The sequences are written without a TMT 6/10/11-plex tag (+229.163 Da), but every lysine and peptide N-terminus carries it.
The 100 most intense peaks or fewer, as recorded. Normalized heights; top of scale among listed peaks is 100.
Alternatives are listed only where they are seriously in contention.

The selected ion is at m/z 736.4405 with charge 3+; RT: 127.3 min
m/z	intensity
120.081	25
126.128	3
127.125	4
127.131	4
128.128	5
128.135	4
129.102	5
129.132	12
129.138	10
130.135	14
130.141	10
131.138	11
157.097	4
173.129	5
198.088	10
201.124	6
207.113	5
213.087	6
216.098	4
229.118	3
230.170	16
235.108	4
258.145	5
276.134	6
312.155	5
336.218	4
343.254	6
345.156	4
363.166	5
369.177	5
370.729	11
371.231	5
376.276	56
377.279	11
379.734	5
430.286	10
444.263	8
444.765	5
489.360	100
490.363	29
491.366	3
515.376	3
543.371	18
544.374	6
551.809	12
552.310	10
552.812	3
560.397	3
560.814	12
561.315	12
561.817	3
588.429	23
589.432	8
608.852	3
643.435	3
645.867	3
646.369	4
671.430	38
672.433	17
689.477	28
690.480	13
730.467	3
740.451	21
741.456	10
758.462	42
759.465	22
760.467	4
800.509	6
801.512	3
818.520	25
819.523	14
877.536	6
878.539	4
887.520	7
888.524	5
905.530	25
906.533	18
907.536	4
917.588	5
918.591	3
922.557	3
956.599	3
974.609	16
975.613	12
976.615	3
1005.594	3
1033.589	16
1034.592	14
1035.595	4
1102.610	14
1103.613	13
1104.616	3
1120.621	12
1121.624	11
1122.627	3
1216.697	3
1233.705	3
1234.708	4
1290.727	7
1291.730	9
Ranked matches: {"LSLQSFQSLGVETVIK": "99%"}
Elemental formula: C95[13C]8H173N21[15N]2O29
Theoretical neutral mass: 2206.2979 Da
Mass error: +0.8 ppm
Cleavages seen: 15 of 15
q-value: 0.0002
Source protein: Pyrroline-5-carboxylate reductase (P5cr-2, Q9VEJ3)
Location: 44-59
Observed mass: 2206.300 Da
Order not shown by the fragments: none
Assigned peaks: 120.081 is imm(F), 126.128 is reporter, 127.125 is reporter, 127.131 is reporter, 128.128 is reporter, 128.135 is reporter, 129.102 is int. GV-28, 129.132 is reporter, 129.138 is reporter, 130.135 is reporter, 130.141 is reporter, 131.138 is reporter, 157.097 is int. GV, 173.129 is int. SL-28, 198.088 is int. QS-18, 201.124 is int. SL, 207.113 is int. SF-28, 216.098 is int. QS, 229.118 is int. VE, 230.170 is whole tag, 235.108 is int. SF, 258.145 is int. SLG, 276.134 is int. FQ, 343.254 is b1, 345.156 is int. QSF-18, 363.166 is int. QSF, 376.276 is y1, 377.279 is y1+i, 430.286 is b2, 489.360 is y2, 490.363 is y2+i, 491.366 is y2+2i, 515.376 is a3, 543.371 is b3, 544.374 is b3+i, 588.429 is y3, 589.432 is y3+i, 643.435 is a4, 671.430 is b4, 672.433 is b4+i, 689.477 is y4, 690.480 is y4+i, 730.467 is a5, 740.451 is b5-18, 741.456 is b5-18+i, 758.462 is b5, 759.465 is b5+i, 760.467 is b5+2i, 800.509 is y5-18, 801.512 is y5-18+i, 818.520 is y5, 819.523 is y5+i, 877.536 is a6, 878.539 is a6+i, 887.520 is b6-18, 888.524 is b6-18+i, 905.530 is b6, 906.533 is b6+i, 907.536 is b6+2i, 917.588 is y6, 918.591 is y6+i, 956.599 is y7-18, 974.609 is y7, 975.613 is y7+i, 976.615 is y7+2i, 1005.594 is a7, 1033.589 is b7, 1034.592 is b7+i, 1035.595 is b7+2i, 1102.610 is b8-18, 1103.613 is b8-18+i, 1104.616 is b8-18+2i, 1120.621 is b8, 1121.624 is b8+i, 1122.627 is b8+2i, 1233.705 is b9, 1234.708 is b9+i, 1290.727 is b10, 1291.730 is b10+i

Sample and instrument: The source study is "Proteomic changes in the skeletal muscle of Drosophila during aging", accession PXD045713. Sample species: Drosophila melanogaster. The sample: run type: fraction series; strain: w1118; material: thorax (skeletal muscle), male; mixed conditions: age 1 week and 8 weeks; fraction: 11. Proteolytic enzyme: trypsin. MS instrument: Orbitrap Fusion | fragmentation: HCD.